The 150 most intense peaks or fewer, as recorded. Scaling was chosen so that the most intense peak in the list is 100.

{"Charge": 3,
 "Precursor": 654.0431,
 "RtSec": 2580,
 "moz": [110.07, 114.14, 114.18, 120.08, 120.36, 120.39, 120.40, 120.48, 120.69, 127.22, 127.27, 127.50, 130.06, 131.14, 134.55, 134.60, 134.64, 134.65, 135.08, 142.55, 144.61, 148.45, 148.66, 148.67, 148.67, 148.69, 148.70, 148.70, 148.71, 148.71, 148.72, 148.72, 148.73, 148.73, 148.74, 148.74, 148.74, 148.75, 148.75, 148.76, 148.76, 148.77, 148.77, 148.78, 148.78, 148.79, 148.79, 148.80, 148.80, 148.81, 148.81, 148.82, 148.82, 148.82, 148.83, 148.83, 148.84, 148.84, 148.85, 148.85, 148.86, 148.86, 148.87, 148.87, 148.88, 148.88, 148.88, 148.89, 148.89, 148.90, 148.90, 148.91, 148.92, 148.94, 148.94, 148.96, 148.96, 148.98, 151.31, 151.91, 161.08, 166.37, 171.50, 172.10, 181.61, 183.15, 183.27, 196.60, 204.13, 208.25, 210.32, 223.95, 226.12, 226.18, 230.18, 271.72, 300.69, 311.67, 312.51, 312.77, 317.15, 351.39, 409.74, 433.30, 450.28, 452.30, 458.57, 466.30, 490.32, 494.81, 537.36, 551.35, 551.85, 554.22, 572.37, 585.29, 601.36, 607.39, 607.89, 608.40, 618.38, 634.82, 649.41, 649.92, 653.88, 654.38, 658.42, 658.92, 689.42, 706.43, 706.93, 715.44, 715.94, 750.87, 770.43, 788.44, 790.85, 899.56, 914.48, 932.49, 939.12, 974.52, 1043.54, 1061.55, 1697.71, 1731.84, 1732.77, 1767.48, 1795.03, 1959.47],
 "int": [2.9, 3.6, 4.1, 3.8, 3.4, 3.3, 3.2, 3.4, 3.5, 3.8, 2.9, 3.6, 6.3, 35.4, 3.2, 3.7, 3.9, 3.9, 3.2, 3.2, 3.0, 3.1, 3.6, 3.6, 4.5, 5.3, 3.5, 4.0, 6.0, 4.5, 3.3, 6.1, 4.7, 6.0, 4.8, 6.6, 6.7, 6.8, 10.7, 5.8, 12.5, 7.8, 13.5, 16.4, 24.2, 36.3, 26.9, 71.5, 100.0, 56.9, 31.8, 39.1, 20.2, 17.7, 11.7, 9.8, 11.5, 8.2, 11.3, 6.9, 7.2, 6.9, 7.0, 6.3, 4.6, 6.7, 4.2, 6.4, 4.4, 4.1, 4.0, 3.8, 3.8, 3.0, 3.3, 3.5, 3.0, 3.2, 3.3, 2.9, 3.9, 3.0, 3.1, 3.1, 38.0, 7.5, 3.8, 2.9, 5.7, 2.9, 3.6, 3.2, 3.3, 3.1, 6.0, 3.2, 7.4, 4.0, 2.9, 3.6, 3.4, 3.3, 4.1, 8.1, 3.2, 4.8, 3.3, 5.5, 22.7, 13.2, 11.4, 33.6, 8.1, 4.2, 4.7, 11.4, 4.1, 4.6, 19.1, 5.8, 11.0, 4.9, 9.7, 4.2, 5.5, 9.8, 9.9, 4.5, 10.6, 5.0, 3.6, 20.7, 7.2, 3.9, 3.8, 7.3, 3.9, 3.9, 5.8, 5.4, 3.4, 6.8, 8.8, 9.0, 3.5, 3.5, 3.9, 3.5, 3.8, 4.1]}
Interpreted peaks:
433.30 y2 +GK(tmt)
490.32 y3 +G
618.38 y4 +Q
689.42 y5 +A
899.56 y7 +PL
450.28 y7++
572.37 b3 +(tmt)-IQT
788.44 b5 +ES
974.52 b6 +W
1061.55 b7 +S
601.36 y4-NH3
770.43 b5-H2O
1043.54 b7-H2O
131.14 reporter ion
Hits: {"(tmt)-IQTESWSPLAQGGK(tmt)": 0.90}
Modifications: a TMT 6/10/11-plex tag on the N-terminus and a TMT 6/10/11-plex tag on K14 | Molecular formula: C82[13C]8H144N20[15N]2O26 | Matched intensity: 11% | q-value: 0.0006 | Organism: Escherichia coli | Neutral mass: 1959.107 Da | Order not shown by the fragments: I1-T3, E4-S5, P8-L9, G13-K14

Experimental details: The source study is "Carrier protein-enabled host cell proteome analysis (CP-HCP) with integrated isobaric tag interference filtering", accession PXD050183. Sample: Escherichia coli. Experimental condition: strain: DH5-alpha; material: cell lysate digest; medium: LB broth. Protease for the digest: trypsin. Acquisition details: instrument Orbitrap Fusion, fragmentation HCD.